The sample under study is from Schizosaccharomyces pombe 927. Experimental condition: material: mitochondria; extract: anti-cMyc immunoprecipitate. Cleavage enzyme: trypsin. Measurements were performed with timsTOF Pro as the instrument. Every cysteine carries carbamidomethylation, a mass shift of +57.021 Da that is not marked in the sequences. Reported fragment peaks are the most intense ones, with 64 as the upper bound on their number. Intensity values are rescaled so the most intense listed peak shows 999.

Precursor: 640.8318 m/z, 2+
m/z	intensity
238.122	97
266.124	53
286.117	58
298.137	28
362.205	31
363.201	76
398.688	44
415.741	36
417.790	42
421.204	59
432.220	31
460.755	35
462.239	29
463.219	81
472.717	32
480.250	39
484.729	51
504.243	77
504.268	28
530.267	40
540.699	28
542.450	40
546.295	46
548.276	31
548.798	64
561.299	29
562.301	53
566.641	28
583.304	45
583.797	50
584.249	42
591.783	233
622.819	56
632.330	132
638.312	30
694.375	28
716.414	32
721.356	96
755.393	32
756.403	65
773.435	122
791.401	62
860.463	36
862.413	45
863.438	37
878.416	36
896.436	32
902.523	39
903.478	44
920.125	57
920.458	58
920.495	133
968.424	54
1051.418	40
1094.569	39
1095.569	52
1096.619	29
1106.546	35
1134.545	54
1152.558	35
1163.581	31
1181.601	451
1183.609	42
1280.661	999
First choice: VSSSFGRPTSGAK (confident, 99%)
Modifications: none
Theoretical neutral mass: 1279.6521 Da
Explained intensity: 50%
Cleavages seen: 9 of 12
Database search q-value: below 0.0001
Measured neutral mass: 1279.649 Da
Annotated peaks:
362.21  y4
716.41  y7
773.44  y8
920.50  y9
460.76  y9++
504.27  y10++
1094.57  y11
1181.60  y12
721.36  b7
1134.55  b12
756.40  y8-NH3
903.48  y9-NH3
1163.58  y12-H2O
632.33  parent-NH3++
1280.66  parent
1095.57  y11 13C